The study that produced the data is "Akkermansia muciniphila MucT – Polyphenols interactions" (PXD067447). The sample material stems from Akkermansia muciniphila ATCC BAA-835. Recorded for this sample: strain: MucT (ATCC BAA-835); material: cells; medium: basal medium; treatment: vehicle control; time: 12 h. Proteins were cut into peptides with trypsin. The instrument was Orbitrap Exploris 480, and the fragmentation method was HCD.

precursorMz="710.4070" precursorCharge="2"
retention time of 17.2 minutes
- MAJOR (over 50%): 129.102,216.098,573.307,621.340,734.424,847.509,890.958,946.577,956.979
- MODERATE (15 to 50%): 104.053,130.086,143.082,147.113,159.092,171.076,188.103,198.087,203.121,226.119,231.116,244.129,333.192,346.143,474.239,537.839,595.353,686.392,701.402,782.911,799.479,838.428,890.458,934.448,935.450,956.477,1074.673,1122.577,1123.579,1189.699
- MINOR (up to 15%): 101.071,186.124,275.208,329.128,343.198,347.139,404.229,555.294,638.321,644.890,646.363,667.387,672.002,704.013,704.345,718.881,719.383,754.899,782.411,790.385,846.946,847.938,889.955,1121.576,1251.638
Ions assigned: {"y1 +K": 147.113, "y2 +K": 275.208, "y6": 621.340, "y7 +L": 734.424, "y8 +I": 847.509, "y9 +V": 946.577, "y10 +K": 1074.673, "y10^2": 537.839, "y11 +D": 1189.699, "y11^2": 595.353, "y12^2 +V": 644.890, "b2 +MV": 231.116, "b3 +D": 346.143, "b4 +K": 474.239, "b5 +V": 573.307, "b6 +I": 686.392, "b7 +L": 799.479, "y1-H2O": 129.102, "y1-NH3": 130.086, "b5-H2O": 555.294, "a2": 203.121, "p-H2O^2": 701.402, "int GTG-H2O": 198.087, "int GTG": 216.098, "int DK": 244.129, "int VDK": 343.198, "int GTGM": 347.139, "Imm-M": 104.053}
First choice: MVDKVILGTGMKK
Conf.: 99%
Elemental formula: C62H114N16O17S2
Intensity explained: 58%
Bonds covered: 9 of 12
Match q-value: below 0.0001
Protein: Cytidyltransferase-related domain protein (Amuc_1591, B2ULM4)
Residues: 65-77
Organism: Akkermansia muciniphila